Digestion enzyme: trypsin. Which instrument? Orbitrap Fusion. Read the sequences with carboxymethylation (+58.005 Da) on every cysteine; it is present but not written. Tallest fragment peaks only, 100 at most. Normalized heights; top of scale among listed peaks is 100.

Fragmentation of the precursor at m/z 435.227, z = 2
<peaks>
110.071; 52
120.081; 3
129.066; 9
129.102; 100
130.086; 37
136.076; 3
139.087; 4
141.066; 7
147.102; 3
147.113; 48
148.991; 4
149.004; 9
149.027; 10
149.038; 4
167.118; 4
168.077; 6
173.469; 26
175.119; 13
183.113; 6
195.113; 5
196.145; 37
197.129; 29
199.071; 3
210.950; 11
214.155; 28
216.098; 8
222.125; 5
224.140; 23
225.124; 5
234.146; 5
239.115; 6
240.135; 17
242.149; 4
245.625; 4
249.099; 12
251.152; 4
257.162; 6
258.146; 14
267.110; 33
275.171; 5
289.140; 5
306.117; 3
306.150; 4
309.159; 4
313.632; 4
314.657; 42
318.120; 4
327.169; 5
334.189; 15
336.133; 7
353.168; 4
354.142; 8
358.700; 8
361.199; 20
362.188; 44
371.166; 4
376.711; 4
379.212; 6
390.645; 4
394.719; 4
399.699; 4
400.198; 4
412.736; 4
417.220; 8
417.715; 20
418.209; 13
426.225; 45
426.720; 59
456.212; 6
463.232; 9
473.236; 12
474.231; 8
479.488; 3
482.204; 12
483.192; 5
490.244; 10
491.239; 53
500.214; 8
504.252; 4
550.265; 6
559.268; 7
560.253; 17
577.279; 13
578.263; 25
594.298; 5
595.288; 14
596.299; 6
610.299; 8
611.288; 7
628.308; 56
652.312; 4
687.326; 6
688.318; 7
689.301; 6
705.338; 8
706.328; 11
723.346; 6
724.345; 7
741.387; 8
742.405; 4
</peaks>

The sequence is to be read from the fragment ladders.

Given a precursor m/z of 435.227 and a charge of 2+, the neutral mass equals 868.439 Da.

The y series goes from the C-terminus, and its starting value is water plus a proton (19.018):
y1 147.113: +128.095 = K
y2 275.171: +128.058 = Q
y4 491.239: +216.068 = tentatively D + T, or E + S, order unknown
y5 628.308: +137.069 = H
y6 741.387: +113.079 = L/I
Delta (MH+ - last y): 128.06 = Q

Reading from the N-terminal end, the b series starts at a proton (1.007):
b2 242.149: +241.142 = tentatively L/I + Q, order unknown
b3 379.212: +137.063 = H
b5 595.288: +216.076 = tentatively D + T, or E + S, order unknown
b6 723.346: +128.058 = Q
From the end of the b ladder to the whole peptide (MH+, less water): 128.09 = K

Putting the steps together: QLH[216.076]QK. This is not a full sequence. L is written for L/I.

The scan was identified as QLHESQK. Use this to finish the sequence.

216.076: ES, 216.075 by calculation
Peptide mass: 868.440 Da (calculated).

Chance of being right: 95%
Matched peaks: 110.071 [immonium H], 129.102 [y1-H2O], 130.086 [y1-NH3], 147.113 [y1], 214.155 [a2], 216.098 [int. SQ], 224.140 [b2-H2O], 225.124 [b2-NH3], 239.115 [int. HE-CO], 242.149 [b2], 245.625 [b4-H2O 2+], 249.099 [int. HE-H2O], 251.152 [int. LH], 257.162 [y2-H2O], 258.146 [y2-NH3], 267.110 [int. HE], 275.171 [y2], 289.140 [b5-H2O 2+], 314.657 [y5 2+], 336.133 [int. HES-H2O], 353.168 [b6-H2O 2+], 354.142 [int. HES], 361.199 [b3-H2O], 362.188 [b3-NH3], 379.212 [b3], 426.225 [precursor-H2O 2+], 426.720 [precursor-NH3 2+], 473.236 [y4-H2O], 482.204 [int. HESQ], 490.244 [b4-H2O], 491.239 [y4], 577.279 [b5-H2O], 578.263 [b5-NH3], 595.288 [b5], 610.299 [y5-H2O], 611.288 [y5-NH3], 628.308 [y5], 705.338 [b6-H2O], 706.328 [b6-NH3], 723.346 [b6], 741.387 [y6]